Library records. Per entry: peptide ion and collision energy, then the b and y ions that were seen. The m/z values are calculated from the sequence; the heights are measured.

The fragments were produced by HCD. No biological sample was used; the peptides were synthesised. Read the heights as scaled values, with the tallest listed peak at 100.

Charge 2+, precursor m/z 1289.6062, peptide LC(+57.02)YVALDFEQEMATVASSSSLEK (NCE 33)
• 147.113 — 9 [y1]
• 274.122 — 100 [b2]
• 276.155 — 9 [y2]
• 389.239 — 6 [y3]
• 437.185 — 65 [b3]
• 476.271 — 8 [y4]
• 536.254 — 17 [b4]
• 563.304 — 5 [y5]
• 607.291 — 20 [b5]
• 650.336 — 7 [y6]
• 720.375 — 6 [b6]
• 737.368 — 3 [y7]
• 835.402 — 4 [b7]

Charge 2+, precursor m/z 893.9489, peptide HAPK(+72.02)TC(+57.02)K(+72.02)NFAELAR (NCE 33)
• 175.119 — 32 [y1]
• 209.103 — 100 [b2]
• 246.156 — 5 [y2]
• 359.240 — 9 [y3]
• 488.283 — 4 [y4]
• 506.272 — 6 [b4]
• 559.320 — 6 [y5]
• 706.388 — 5 [y6]
• 714.832 — 5 [b11^2]
• 820.431 — 17 [y7]
• 1020.547 — 16 [y8]

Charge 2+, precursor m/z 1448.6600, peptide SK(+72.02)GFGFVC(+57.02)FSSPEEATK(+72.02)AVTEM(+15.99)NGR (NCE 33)
• 175.119 — 32 [y1]
• 232.140 — 18 [y2]
• 288.155 — 48 [b2]
• 345.177 — 96 [b3]
• 346.183 — 62 [y3]
• 493.219 — 44 [y4]
• 622.261 — 25 [y5]
• 723.309 — 100 [y6]
• 822.377 — 44 [y7]
• 893.415 — 55 [y8]
• 1620.753 — 27 [y14]

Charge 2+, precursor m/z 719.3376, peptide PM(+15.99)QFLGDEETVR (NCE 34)
• 175.119 — 100 [y1]
• 245.095 — 55 [b2]
• 274.187 — 8 [y2]
• 373.154 — 20 [b3]
• 375.235 — 8 [y3]
• 504.278 — 9 [y4]
• 633.320 — 32 [y5]
• 918.453 — 65 [y8]
• 1065.521 — 70 [y9]
• 1193.580 — 51 [y10]

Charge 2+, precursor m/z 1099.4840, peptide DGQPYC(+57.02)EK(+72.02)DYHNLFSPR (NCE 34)
• 175.119 — 100 [y1]
• 272.172 — 83 [y2]
• 301.114 — 57 [b3]
• 359.204 — 86 [y3]
• 506.272 — 75 [y4]
• 619.356 — 54 [y5]
• 733.399 — 56 [y6]
• 870.458 — 83 [y7]
• 1033.521 — 55 [y8]
• 1148.548 — 74 [y9]
• 1348.664 — 55 [y10]

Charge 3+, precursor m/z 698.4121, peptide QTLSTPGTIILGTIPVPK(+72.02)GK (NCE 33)
• 147.113 — 8 [y1]
• 204.134 — 4 [y2]
• 230.114 — 4 [b2]
• 251.155 — 2 [y4^2]
• 343.198 — 2 [b3]
• 349.216 — 1 [y6^2]
• 404.250 — 6 [y3]
• 501.303 — 100 [y4]
• 531.277 — 4 [b5]
• 600.372 — 3 [y5]
• 697.424 — 57 [y6]
• 786.399 — 8 [b8]
• 810.508 — 3 [y7]
• 899.483 — 10 [b9]
• 968.578 — 12 [y9]
• 1012.567 — 6 [b10]
• 1081.662 — 4 [y10]

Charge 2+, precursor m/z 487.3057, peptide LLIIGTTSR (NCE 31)
• 175.119 — 8 [y1]
• 227.175 — 100 [b2]
• 262.151 — 3 [y2]
• 317.680 — 1 [y6^2]
• 340.259 — 21 [b3]
• 363.199 — 2 [y3]
• 453.344 — 1 [b4]
• 464.246 — 5 [y4]
• 510.365 — 1 [b5]
• 521.268 — 87 [y5]
• 634.352 — 86 [y6]
• 747.436 — 79 [y7]
• 860.520 — 9 [y8]

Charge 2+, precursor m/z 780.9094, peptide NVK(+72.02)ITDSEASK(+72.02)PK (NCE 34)
• 147.113 — 34 [y1]
• 214.119 — 18 [b2]
• 244.166 — 27 [y2]
• 414.235 — 79 [b3]
• 444.282 — 16 [y3]
• 531.314 — 13 [y4]
• 602.351 — 10 [y5]
• 731.393 — 6 [y6]
• 818.425 — 25 [y7]
• 933.452 — 21 [y8]
• 1034.500 — 100 [y9]
• 1147.584 — 60 [y10]
• 1347.700 — 27 [y11]
• 1414.706 — 8 [b12]

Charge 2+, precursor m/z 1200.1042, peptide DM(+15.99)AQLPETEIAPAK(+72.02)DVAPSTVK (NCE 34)
• 147.113 — 12 [y1]
• 263.070 — 100 [b2]
• 334.107 — 61 [b3]
• 462.165 — 69 [b4]
• 531.314 — 74 [y5]
• 575.249 — 42 [b5]
• 602.351 — 25 [y6]
• 701.419 — 25 [y7]
• 816.446 — 17 [y8]
• 1016.562 — 14 [y9]
• 1142.591 — 24 [y21^2]
• 1184.652 — 98 [y11]
• 1255.689 — 34 [y12]
• 1368.773 — 18 [y13]
• 1497.816 — 11 [y14]
• 1824.959 — 47 [y17]

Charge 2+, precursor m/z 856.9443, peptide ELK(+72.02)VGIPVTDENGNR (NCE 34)
• 175.119 — 6 [y1]
• 243.134 — 1 [b2]
• 443.250 — 26 [b3]
• 460.226 — 3 [y4]
• 501.236 — 2 [y9^2]
• 542.318 — 2 [b4]
• 589.269 — 10 [y5]
• 599.340 — 5 [b5]
• 704.296 — 2 [y6]
• 805.344 — 6 [y7]
• 1001.465 — 100 [y9]
• 1114.549 — 7 [y10]
• 1171.570 — 40 [y11]
• 1270.639 — 21 [y12]

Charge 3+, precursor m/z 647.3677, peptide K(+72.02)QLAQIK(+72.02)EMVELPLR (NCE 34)
• 175.119 — 26 [y1]
• 193.132 — 2 [y3^2]
• 257.155 — 1 [b4^2]
• 288.203 — 3 [y2]
• 314.195 — 2 [y5^2]
• 329.182 — 36 [b2]
• 385.256 — 54 [y3]
• 442.266 — 39 [b3]
• 477.785 — 18 [b7^2]
• 498.340 — 61 [y4]
• 513.303 — 33 [b4]
• 542.306 — 4 [b8^2]
• 593.829 — 2 [y9^2]
• 627.382 — 98 [y5]
• 641.362 — 41 [b5]
• 726.451 — 86 [y6]
• 754.446 — 56 [b6]
• 857.491 — 73 [y7]
• 954.562 — 6 [b7]
• 986.534 — 100 [y8]
• 1083.604 — 14 [b8]
• 1186.650 — 20 [y9]
• 1214.645 — 3 [b9]
• 1299.734 — 2 [y10]

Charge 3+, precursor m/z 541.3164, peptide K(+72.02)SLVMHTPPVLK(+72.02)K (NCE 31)
• 147.113 — 53 [y1]
• 201.123 — 16 [b3^2]
• 288.155 — 26 [b2]
• 328.721 — 21 [y5^2]
• 347.229 — 19 [y2]
• 377.247 — 49 [y6^2]
• 384.707 — 19 [b6^2]
• 401.239 — 22 [b3]
• 427.771 — 6 [y7^2]
• 435.231 — 16 [b7^2]
• 460.313 — 15 [y3]
• 496.300 — 4 [y8^2]
• 532.284 — 6 [b9^2]
• 559.381 — 7 [y4]
• 561.821 — 6 [y9^2]
• 631.348 — 7 [b5]
• 656.434 — 49 [y5]
• 667.897 — 12 [y11^2]
• 711.413 — 11 [y12^2]
• 753.487 — 100 [y6]
• 768.407 — 6 [b6]
• 854.535 — 16 [y7]
• 869.455 — 10 [b7]

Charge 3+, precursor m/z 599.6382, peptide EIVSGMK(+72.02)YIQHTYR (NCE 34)
• 175.119 — 22 [y1]
• 243.134 — 33 [b2]
• 288.648 — 1 [y4^2]
• 338.182 — 14 [y2]
• 342.202 — 2 [b3]
• 352.677 — 1 [y5^2]
• 409.219 — 3 [y6^2]
• 439.230 — 26 [y3]
• 486.256 — 12 [b5]
• 490.751 — 9 [y7^2]
• 576.289 — 51 [y4]
• 590.809 — 30 [y8^2]
• 656.329 — 12 [y9^2]
• 684.840 — 23 [y10^2]
• 704.347 — 63 [y5]
• 728.356 — 43 [y11^2]
• 730.366 — 1 [b12^2]
• 777.890 — 9 [y12^2]
• 817.432 — 63 [y6]
• 834.432 — 1 [y13^2]
• 980.476 — 100 [b8]
• 980.495 — 100 [y7]
• 1180.611 — 33 [y8]
• 1311.651 — 3 [y9]
• 1368.673 — 5 [y10]
• 1455.705 — 3 [y11]